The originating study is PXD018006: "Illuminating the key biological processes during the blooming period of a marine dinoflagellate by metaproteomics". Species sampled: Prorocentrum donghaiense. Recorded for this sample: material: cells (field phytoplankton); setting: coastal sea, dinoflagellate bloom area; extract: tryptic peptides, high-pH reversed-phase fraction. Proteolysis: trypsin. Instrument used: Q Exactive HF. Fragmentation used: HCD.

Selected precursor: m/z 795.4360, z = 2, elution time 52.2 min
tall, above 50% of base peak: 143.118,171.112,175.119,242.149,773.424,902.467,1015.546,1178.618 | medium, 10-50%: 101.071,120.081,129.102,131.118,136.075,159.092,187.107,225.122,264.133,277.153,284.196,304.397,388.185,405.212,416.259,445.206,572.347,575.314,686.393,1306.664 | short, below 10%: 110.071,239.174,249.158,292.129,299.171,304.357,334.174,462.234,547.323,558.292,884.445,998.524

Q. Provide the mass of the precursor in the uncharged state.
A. That works out to 1588.857 Da: (m/z − 1.00728) × 2.

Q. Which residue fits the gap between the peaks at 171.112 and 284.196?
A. With a residue mass of 113.084, leucine or isoleucine (L/I) matches the gap of 113.084.

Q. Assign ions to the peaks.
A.
101.07 imm Q
136.08 imm Y
143.12 a2
171.11 b2
175.12 y1
242.15 int. LQ
249.16 int. YL-CO
264.13 int. QY-CO
277.15 int. YL
284.20 b3
292.13 int. QY
405.21 int. LQY
416.26 y3
547.32 a5
558.29 b5-NH3
572.35 y5
575.31 b5
686.39 y6
773.42 y7
884.45 y8-H2O
902.47 y8
998.52 y9-NH3
1015.55 y9
1178.62 y10
1306.66 y11

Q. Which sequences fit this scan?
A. GILQYLESNGVQIR
Estimated confidence: 99%
Other possibilities: nothing close

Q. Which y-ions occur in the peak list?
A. y1, y3, y5, y6, y7, y8, y9, y10 and y11.

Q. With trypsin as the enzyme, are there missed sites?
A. No.